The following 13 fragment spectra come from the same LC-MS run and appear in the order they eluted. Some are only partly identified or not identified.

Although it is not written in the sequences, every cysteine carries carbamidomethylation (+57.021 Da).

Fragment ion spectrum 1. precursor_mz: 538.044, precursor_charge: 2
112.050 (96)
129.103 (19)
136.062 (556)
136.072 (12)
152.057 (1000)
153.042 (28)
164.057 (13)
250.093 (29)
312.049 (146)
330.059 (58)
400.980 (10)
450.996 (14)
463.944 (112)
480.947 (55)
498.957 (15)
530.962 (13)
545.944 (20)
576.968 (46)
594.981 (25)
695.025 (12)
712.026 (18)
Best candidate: no peptide assigned

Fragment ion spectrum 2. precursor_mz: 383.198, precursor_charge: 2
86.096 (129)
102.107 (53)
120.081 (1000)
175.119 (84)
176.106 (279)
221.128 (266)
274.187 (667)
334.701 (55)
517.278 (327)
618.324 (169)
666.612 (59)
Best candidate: FTGADVR [90%]
Fragment assignments:
imm(F) 120.081
y2 274.187
y5 517.278
a2 221.128
y6 618.324
y1 175.119

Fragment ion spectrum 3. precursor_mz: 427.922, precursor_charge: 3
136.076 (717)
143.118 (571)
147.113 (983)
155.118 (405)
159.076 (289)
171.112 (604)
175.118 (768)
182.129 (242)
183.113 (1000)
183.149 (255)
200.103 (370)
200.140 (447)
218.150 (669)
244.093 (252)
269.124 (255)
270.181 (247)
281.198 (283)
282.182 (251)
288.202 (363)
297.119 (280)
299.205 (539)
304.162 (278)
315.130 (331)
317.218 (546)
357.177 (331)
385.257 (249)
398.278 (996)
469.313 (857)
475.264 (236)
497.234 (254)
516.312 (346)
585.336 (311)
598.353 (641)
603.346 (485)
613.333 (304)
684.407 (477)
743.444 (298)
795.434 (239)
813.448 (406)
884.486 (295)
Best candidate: unassigned

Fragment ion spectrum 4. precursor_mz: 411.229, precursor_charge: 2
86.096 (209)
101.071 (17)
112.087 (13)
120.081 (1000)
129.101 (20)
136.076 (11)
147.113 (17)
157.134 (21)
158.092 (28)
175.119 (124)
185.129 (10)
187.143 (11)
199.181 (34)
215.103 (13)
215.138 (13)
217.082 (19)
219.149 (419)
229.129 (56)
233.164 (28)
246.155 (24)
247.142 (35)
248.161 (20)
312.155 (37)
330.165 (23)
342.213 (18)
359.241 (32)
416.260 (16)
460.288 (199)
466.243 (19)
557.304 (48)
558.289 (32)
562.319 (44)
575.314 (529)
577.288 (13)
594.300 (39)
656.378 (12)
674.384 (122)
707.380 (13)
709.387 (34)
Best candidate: FVDTLAR [98%]
Fragment assignments:
imm(F) 120.081
y5 575.314
a2 219.149
imm(L/I) 86.096
y4 460.288
y1 175.119
y6 674.384
y5-18 557.304
internal DTL-18 312.155
b2 247.142
b5-18 558.289
y3 359.241
y1-17 158.092
y2 246.155
internal DTL 330.165
internal LA-28 157.134
internal DT 217.082
y3-17 342.213
imm(R-17) 112.087
internal TL 215.138
internal VD 215.103
y6-18 656.378
internal TL-28 187.143
internal LA 185.129

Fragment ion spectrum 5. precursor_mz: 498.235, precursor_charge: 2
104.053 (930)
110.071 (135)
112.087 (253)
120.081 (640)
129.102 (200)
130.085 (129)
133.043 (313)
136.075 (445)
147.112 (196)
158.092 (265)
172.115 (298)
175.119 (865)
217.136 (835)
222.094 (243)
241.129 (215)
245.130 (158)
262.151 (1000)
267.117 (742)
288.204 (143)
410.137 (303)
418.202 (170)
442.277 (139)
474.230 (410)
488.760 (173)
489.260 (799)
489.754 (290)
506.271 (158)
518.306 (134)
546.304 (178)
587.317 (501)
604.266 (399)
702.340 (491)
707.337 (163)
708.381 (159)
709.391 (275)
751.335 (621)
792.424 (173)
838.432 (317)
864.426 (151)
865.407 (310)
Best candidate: MLFGEGGER [90%]
Fragment assignments:
imm(M) 104.053
y1 175.119
a2 217.136
imm(F) 120.081
y7 751.335
y6 604.266
y1-17 158.092
imm(R-17) 112.087
y4 418.202
b2 245.130
y8 864.426

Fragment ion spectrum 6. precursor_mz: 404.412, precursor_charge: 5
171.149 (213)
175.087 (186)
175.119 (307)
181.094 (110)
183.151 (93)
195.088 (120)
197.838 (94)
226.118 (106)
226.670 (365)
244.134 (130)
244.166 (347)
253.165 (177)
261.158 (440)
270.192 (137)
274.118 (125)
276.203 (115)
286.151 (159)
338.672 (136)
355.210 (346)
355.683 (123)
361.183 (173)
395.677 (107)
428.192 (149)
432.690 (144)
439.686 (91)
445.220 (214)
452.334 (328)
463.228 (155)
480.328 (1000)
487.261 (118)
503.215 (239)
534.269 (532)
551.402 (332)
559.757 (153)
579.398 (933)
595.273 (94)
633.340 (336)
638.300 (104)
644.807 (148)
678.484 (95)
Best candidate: unknown

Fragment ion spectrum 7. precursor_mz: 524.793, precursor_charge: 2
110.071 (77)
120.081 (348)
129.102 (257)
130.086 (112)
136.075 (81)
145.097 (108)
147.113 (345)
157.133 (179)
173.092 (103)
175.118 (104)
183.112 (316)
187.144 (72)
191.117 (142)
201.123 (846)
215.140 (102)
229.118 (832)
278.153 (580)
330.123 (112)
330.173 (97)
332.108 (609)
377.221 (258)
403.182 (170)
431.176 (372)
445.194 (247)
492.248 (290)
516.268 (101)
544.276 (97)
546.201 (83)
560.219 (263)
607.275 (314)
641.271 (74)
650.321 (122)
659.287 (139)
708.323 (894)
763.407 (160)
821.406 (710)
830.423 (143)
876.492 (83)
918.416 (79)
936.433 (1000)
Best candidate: TAIIEQAFR [75%]
Fragment assignments:
imm(F) 120.081
y6 763.407
y5 650.321
a2 145.097
y1 175.118
b2 173.092
y7 876.492
Likely also present: IDITDDVMK (2+), giving y1 147.113, b2 229.118, y2 278.153, y3 377.221, y4 492.248, y5 607.275, y6 708.323, y7 821.406, y8 936.433

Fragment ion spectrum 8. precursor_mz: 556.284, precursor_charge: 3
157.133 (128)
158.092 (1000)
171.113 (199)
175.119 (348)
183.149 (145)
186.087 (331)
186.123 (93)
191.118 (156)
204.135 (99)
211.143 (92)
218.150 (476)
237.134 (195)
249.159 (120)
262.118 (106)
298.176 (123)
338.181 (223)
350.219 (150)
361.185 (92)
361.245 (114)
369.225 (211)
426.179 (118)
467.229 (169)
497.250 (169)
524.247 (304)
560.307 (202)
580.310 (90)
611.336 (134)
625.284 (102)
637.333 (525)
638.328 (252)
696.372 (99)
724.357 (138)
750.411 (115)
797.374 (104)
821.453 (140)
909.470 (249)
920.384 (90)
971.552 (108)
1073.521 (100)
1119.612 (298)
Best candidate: NAFNTPIGKVEYDAK [85%]
Fragment assignments:
a2 158.092
y2 218.150
b2 186.087
y10 1119.612
y8 909.470
y10^2 560.307
y6 724.357
y5 625.284
Likely also present: VHIM(+15.99)LEECGLEYR (3+), giving y1 175.119, b2 237.134, y2 338.181, b3 350.219, y3 467.229, y4 580.310, y5 637.333

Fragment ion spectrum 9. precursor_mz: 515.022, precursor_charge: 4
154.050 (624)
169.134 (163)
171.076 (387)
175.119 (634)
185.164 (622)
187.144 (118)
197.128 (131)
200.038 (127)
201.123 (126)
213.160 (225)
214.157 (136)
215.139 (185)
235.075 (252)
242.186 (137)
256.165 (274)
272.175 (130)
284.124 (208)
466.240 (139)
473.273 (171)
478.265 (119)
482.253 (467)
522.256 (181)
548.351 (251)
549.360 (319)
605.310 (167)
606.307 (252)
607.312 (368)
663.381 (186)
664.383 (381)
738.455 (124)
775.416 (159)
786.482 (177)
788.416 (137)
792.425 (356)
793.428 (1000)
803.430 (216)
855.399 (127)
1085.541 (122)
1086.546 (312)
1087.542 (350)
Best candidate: no confident match

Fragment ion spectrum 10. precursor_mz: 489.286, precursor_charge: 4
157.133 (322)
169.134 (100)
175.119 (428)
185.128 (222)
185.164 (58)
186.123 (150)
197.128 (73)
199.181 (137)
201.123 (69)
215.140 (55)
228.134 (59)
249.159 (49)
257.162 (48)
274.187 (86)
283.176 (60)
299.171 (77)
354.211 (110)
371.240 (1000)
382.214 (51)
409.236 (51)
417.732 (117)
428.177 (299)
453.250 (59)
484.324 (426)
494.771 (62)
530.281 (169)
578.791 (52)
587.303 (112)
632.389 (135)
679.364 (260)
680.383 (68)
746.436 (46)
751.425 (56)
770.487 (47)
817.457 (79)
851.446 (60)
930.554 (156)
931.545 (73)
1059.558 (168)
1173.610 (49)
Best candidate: no reliable match

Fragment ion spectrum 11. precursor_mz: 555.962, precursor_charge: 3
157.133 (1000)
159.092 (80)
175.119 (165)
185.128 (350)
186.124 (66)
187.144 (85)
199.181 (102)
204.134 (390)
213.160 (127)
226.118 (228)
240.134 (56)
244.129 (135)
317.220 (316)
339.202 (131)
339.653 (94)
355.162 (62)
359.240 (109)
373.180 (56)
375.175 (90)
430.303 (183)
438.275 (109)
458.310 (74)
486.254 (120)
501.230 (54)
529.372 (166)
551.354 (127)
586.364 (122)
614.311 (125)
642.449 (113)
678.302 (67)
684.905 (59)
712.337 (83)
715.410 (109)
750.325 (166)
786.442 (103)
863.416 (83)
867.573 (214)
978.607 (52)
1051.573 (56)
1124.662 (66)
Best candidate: QPAHFDALAEQVLAR [99%]
Fragment assignments:
b2 226.118
b7-17 750.325
y1 175.119
y5 586.364
y6 715.410
y3 359.240
y7 786.442
b6-18^2 339.653
b7-18^2 375.175
b8-17 863.416
y4 458.310
b6-18 678.302
Likely also present: ALIDKEQPQLVILGK (3+), giving b2 185.128, y2 204.134, y3 317.220, y4 430.303, y5 529.372, y6 642.449, y10 1124.662

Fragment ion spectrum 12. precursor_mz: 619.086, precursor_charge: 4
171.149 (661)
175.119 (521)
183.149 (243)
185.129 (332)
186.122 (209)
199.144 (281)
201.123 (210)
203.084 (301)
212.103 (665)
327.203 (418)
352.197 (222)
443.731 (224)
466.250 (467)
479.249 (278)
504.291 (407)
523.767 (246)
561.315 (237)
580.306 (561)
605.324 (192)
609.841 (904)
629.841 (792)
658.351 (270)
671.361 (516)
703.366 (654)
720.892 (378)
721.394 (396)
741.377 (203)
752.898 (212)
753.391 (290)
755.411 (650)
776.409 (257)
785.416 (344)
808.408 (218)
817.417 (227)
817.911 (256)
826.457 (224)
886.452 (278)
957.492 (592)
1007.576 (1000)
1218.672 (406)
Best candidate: no reliable match

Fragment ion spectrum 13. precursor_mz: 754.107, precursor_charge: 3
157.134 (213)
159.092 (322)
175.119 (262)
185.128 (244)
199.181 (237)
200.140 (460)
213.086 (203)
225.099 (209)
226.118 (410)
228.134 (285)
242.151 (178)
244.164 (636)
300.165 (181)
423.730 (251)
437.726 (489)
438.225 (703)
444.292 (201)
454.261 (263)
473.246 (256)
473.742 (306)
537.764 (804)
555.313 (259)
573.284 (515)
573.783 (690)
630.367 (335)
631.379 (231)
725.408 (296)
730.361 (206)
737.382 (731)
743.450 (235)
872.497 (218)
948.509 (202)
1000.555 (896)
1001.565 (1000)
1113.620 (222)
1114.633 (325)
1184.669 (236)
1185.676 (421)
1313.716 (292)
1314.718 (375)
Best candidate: VKVEVNWLIALAQAGLPDVPK [20%]; alternatively QVPLGATVRLRPGERVALDGR [15%]
Fragment assignments (first sequence):
b19-17^2 1000.555
y2 244.164
imm(W) 159.092
y7 725.408
y5 555.313

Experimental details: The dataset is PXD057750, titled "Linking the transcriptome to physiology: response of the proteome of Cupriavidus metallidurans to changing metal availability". Source species: Cupriavidus metallidurans CH34. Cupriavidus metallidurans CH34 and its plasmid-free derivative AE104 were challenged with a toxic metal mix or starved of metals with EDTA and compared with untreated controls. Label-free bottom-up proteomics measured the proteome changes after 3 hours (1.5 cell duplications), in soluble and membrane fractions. Sample conditions: medium: Tris-buffered mineral salt medium with sodium gluconate. Protease used: trypsin. Acquired on Orbitrap Exploris 480 with HCD.